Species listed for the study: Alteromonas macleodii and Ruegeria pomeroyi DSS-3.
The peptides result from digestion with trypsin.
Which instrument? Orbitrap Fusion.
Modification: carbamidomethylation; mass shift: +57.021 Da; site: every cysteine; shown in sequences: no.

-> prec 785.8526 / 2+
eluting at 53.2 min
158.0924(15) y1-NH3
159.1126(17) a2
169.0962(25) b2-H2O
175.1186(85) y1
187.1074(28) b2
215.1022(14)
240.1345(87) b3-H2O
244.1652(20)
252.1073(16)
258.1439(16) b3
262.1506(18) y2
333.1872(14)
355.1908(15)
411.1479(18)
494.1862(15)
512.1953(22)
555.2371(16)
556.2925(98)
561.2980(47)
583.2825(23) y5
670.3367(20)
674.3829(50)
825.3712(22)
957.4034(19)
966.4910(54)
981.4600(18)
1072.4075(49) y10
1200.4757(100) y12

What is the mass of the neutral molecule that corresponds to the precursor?
Take the m/z, subtract 1.00728, multiply what remains by 2, and you get 1569.691 Da.

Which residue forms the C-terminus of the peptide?
The residue is arginine (R).

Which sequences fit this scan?
VSAIGADGDSDSAYSR, 0.99

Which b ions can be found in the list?
b2 and b3.

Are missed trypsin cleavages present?
Missed sites: 0.